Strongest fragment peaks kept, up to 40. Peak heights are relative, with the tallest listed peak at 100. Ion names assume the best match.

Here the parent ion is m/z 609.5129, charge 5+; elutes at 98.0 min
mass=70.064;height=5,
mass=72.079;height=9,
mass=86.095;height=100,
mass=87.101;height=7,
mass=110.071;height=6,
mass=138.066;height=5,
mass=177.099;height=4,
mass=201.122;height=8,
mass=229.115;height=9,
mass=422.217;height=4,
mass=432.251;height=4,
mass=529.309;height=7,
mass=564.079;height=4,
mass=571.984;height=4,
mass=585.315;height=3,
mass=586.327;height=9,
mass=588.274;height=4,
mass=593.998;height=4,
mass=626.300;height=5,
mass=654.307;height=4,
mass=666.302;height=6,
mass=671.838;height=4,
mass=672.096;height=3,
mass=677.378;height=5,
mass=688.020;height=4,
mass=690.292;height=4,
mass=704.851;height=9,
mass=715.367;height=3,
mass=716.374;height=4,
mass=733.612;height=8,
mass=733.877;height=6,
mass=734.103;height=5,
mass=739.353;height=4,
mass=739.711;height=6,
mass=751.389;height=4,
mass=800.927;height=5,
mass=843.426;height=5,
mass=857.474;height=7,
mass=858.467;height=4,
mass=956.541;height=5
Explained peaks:
* 70.064 = Imm-P
* 72.079 = Imm-V
* 86.095 = Imm-L/I
* 110.071 = Imm-H
* 201.122 = a2
* 229.115 = b2
* 422.217 = y8^2
* 432.251 = y4
* 529.309 = y5
* 571.984 = y16^3
* 586.327 = y6
* 715.367 = y7
* 739.711 = y21^3
* 751.389 = y14^2
* 800.927 = y15^2
* 843.426 = y8
* 857.474 = y16^2
Putative peptide: IDMGC[+57.0215]HIDGFIAIVAHTHVLQEGPVTGR (probable, 90%)
Elemental formula: C133H211N39O39S2 | Bonds covered: 10 of 27 | Neutral mass: 3042.528 Da | Order taken from the database: I1-D2, M3-I7, D8-A12, A15-L20, V25-R28

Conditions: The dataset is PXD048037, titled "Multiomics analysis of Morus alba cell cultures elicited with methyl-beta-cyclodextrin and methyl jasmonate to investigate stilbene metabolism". Derived from Morus alba. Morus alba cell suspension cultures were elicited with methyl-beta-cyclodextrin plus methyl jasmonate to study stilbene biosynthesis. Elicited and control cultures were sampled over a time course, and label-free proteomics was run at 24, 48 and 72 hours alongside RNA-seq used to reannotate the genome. The sample: material: suspension culture cells; extract: total protein, phenol extraction, tryptic digest. The proteins had been digested by trypsin. Note that the data were acquired on 6550 iFunnel Q-TOF LC/MS with CID fragmentation.